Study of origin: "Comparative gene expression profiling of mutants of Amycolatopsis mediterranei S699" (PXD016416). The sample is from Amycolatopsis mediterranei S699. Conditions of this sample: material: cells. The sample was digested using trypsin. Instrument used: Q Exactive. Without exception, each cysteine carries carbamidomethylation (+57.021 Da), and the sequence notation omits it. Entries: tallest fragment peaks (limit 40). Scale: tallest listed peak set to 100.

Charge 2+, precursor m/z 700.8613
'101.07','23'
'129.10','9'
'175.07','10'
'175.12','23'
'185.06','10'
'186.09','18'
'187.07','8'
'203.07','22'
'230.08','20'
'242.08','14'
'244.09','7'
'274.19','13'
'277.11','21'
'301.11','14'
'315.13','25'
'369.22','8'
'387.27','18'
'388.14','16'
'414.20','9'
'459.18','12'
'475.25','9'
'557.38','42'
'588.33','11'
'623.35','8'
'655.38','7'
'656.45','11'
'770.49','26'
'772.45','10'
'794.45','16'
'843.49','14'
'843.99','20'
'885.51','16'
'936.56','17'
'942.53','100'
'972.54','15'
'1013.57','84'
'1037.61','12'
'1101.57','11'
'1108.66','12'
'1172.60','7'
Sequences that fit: {"DSGQAGDNVGLLVR": "99%"}
PTMs: none
Molecular formula: C57H97N19O22
Calculated monoisotopic mass: 1399.7056 Da
Mass error: +1.8 ppm
Explained intensity: 65%
Bond coverage: 10 of 13
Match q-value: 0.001
Source protein: Elongation factor Tu (tuf, A0A9R0NR97)
Organism: Amycolatopsis mediterranei
Measured neutral mass: 1399.708 Da
Order not shown by the fragments: D1-S2, G3-Q4, G10-L11
Annotated peaks: 101.07 Imm-Q; 175.07 a2; 175.12 y1; 185.06 b2-H2O; 186.09 internal-GQ; 203.07 b2; 230.08 internal-DN; 242.08 b3-H2O; 244.09 internal-AGD; 274.19 y2; 387.27 y3; 388.14 b4; 459.18 b5; 557.38 y5; 656.45 y6; 770.49 y7; 885.51 y8; 942.53 y9; 1013.57 y10